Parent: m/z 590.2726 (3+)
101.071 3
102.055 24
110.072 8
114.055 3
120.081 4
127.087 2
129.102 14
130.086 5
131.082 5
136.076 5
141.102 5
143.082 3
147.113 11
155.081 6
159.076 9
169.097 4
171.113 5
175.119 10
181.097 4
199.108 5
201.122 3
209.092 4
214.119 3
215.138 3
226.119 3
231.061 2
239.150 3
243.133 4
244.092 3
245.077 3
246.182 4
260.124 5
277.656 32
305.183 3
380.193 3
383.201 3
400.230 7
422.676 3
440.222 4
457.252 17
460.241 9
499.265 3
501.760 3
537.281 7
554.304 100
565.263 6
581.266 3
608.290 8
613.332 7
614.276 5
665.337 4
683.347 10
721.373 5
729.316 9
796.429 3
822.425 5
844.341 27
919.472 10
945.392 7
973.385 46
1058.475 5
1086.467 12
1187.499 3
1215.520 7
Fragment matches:
175.119 y1+ +R
400.230 y3+ +PQ
457.252 y4+ +G
554.304 y5+ +P
277.656 y5++
683.347 y6+ +E
796.429 y7+ +L
499.265 b4+
729.316 b6+ +DD
844.341 b7+ +D
422.676 b7++
973.385 b8+ +E
1086.467 b9+ +L
1215.520 b10+ +E
383.201 y3-NH3+
440.222 y4-NH3+
537.281 y5-NH3+
665.337 y6-H2O+
239.150 b2-NH3+
120.081 b2-NH3++
945.392 a8+
1058.475 a9+
127.087 int. PG-CO
155.081 int. PG
215.138 int. EL-CO
226.119 int. PQ
231.061 int. DD
243.133 int. EL
244.092 int. NE
245.077 int. ED
380.193 int. PGPQ
101.071 immonium Q
102.055 immonium E
Peptide: VRNEDDDELEPGPQR
Estimated confidence: very strong, 99%
Other candidates: none in contention
PTMs: none | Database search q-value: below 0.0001 | Precursor neutral mass: 1767.796 Da | Stretches of unproven order: V1-E4, P13-Q14

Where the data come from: Biological source: Drosophila melanogaster. Peptides were generated by digestion with trypsin. Acquisition: HCD on Q Exactive.